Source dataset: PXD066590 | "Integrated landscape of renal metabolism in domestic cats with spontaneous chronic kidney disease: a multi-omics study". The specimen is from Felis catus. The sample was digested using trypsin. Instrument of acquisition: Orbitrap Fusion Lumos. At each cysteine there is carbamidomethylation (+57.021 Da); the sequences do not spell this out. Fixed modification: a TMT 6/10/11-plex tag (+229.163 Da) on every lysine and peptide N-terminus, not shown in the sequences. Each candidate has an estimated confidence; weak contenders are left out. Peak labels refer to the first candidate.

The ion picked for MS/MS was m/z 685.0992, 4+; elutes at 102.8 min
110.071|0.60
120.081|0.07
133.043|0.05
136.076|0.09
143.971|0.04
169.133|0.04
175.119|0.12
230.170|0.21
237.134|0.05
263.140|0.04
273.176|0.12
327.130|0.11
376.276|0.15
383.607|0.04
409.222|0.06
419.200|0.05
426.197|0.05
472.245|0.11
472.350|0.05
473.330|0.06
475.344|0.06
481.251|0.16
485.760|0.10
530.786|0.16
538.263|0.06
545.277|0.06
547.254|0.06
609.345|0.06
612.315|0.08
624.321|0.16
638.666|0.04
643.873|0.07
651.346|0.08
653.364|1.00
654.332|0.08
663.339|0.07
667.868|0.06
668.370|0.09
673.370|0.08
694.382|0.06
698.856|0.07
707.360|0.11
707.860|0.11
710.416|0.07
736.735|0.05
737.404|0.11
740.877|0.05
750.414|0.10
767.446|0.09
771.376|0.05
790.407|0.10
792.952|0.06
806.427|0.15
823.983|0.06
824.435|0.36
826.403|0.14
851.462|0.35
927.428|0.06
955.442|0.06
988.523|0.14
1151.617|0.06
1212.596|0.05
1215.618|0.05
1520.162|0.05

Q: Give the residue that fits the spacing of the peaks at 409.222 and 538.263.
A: Gap 129.041: glutamate (E), residue mass 129.043.

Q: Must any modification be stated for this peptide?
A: Negative.

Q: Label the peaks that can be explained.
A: y1 (175.119); y3 (409.222); y4 (538.263); y5 (651.346); y6 (750.414); y7 (851.462); y8 (988.523); y12²⁺ (707.360); b4 (624.321); b5 (737.404); b6 (824.435); b7²⁺ (481.251); b8²⁺ (530.786); b9²⁺ (612.315); y8-H2O²⁺ (485.760); b6-H2O (806.427); b7-H2O²⁺ (472.245); int(HV) (237.134); int(VY) (263.140); int(PND) (327.130); int(PNDV) (426.197); immonium H (110.071); immonium Y (136.076); cleaved tag (230.170); y12²⁺ M+1 (707.860)

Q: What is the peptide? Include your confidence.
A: GSYSLSHVYTPNDVHTVIEYAR
Match confidence: 99%
Other contenders: none

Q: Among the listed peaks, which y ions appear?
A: y1, y3, y4, y5, y6, y7, y8 and y12.

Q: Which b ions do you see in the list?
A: b4, b5, b6, b7, b8 and b9.

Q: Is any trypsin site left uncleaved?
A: The peptide contains none.